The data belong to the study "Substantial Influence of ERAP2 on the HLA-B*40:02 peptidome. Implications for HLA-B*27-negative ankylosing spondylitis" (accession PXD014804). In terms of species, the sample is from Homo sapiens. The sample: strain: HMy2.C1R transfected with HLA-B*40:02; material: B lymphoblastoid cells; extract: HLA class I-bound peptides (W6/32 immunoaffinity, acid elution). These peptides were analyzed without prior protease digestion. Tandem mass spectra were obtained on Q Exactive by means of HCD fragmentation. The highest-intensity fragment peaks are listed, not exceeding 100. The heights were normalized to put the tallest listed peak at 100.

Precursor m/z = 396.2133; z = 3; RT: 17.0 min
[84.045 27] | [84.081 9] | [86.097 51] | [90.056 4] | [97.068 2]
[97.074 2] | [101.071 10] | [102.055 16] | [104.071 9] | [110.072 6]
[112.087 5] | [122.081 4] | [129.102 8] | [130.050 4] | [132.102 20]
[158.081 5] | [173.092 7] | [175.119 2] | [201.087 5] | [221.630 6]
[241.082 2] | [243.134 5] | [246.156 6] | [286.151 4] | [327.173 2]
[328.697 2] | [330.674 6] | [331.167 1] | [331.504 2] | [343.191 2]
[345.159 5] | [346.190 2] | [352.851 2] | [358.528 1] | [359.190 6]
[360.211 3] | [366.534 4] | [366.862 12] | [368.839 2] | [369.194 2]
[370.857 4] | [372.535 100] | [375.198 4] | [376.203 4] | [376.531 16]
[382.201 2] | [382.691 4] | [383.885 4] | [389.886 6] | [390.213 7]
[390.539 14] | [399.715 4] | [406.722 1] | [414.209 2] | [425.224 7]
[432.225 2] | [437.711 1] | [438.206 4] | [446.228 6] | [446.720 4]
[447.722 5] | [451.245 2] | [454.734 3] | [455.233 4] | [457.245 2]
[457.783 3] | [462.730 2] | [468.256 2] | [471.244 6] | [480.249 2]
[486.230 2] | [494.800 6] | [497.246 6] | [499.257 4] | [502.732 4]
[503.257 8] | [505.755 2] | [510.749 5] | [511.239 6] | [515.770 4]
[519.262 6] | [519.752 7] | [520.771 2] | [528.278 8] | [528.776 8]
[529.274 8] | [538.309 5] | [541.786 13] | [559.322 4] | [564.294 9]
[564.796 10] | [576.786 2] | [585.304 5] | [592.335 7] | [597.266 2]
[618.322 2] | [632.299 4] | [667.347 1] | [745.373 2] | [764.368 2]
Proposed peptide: RERLEQERA [99%]
Calculated monoisotopic mass: 1185.6214 Da | Precursor error: -2.8 ppm | Intensity explained: 32% | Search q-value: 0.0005 | Source protein: Rho guanine nucleotide exchange factor 18 (ARHGEF18, Q6ZSZ5) | Position in protein: 1099-1107 | Protein's organism: Homo sapiens | Observed mass: 1185.618 Da | Order not fixed by the main ion series: none
Identified fragments:
y1 90.056
y2 246.156
y3 375.198
y4 503.257
y5 632.299
y7^2+ 451.245
y8^2+ 515.770
b2 286.151
b3^2+ 221.630
b6^2+ 406.722
b7^2+ 471.244
y4-NH3 486.230
b3-NH3 425.224
b4-NH3 538.309
b5-NH3 667.347
b7-NH3^2+ 462.730
parent-H2O^3+ 390.213
parent-NH3^3+ 390.539
int. QER 414.209
int. ERLE 528.278
imm. E-H2O 84.045
imm. L/I 86.097
imm. Q 101.071
imm. E 102.055
imm. R-NH3 112.087